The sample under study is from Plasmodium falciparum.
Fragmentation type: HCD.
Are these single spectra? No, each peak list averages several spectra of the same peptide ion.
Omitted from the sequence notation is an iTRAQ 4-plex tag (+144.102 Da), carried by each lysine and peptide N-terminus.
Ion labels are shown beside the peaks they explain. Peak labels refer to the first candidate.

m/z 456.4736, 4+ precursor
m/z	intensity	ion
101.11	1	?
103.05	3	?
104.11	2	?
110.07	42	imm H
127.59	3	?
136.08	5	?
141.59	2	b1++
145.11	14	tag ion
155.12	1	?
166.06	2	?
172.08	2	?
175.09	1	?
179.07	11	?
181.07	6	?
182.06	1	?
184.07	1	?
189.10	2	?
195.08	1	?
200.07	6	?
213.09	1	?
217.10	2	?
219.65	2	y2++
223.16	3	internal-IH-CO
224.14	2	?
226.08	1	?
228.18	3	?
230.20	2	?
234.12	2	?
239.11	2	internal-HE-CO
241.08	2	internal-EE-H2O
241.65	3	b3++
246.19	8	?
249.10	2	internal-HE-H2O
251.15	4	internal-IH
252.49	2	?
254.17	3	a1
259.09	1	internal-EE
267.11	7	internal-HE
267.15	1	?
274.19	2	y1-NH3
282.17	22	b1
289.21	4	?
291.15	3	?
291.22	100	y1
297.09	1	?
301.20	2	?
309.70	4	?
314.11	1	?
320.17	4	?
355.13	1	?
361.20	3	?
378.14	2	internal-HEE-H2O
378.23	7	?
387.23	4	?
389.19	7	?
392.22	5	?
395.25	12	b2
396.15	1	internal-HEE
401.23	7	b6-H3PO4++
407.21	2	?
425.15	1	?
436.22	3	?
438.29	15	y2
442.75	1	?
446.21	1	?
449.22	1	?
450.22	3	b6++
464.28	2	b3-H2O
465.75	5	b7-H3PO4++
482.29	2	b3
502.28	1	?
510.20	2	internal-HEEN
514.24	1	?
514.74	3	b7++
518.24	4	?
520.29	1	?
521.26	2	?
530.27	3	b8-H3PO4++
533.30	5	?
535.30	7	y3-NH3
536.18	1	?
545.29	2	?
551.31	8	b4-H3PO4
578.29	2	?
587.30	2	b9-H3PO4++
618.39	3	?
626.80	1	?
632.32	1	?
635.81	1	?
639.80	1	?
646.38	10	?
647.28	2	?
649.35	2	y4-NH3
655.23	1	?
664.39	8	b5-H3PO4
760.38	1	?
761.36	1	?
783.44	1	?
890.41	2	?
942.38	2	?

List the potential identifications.
HISS[+79.9663]IHEENNFK (fairly confident, 95%)

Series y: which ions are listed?
y1 and y2.

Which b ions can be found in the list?
b1, b2, b3, b6 and b7.

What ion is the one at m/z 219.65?
Ion: y2++. m/z: 219.65. Corresponds to the last 2 residues (FK), charge 2+.